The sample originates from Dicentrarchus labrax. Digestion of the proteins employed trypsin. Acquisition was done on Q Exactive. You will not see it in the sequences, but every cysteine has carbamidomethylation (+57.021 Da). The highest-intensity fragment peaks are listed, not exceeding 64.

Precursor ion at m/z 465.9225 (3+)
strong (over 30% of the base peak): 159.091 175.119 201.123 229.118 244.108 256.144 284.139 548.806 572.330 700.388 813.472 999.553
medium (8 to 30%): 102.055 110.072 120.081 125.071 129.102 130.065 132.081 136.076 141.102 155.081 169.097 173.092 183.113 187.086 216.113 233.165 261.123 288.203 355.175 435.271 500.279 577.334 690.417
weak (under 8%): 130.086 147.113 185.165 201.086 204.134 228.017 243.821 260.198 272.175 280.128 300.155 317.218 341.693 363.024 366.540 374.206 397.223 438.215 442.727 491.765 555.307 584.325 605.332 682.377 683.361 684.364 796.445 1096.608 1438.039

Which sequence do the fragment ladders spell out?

Converting the precursor at m/z 465.9225 (3+) to neutral mass gives 1394.746 Da.

y ions: C-terminus first, starting mass water plus a proton (19.018):
y1 175.119: +156.101 = R
y2 288.203: +113.084 = L/I
y3 435.271: +147.068 = F
y4 572.330: +137.059 = H
y5 700.388: +128.058 = Q
y6 813.472: +113.084 = L/I
y7 999.553: +186.081 = W
y8 1096.608: +97.055 = P
From the final y ion to the full peptide (MH+): 299.14 = a gap that could be L/I + W

b series, N-terminal residue first, counted from a proton (1.007):
b2 229.118: +228.111 = a gap that could be D + L/I, or E + V, or M + P
b3 300.155: +71.037 = A

The steps fix [228.111 Da]APWLQHFLR, where a mass stands for residues that they leave open. L = Leu or Ile.

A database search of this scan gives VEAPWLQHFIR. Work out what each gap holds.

228.111 = VE (calculated 228.111)
The peptide's calculated mass is 1394.746 Da.

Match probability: 99%
Ions assigned:
102.055,imm. E
110.072,imm. H
120.081,imm. F
141.102,internal AP-CO
159.091,imm. W
169.097,internal AP
173.092,internal EA-CO
175.119,y1
201.086,internal EA
201.123,a2
229.118,b2
256.144,internal PW-CO
284.139,internal PW
288.203,y2
300.155,b3
355.175,internal APW
397.223,internal PWL
435.271,y3
491.765,y7-NH3++
500.279,y7++
548.806,y8++
555.307,y4-NH3
572.330,y4
584.325,y9++
683.361,y5-NH3
700.388,y5
796.445,y6-NH3
813.472,y6
999.553,y7
1096.608,y8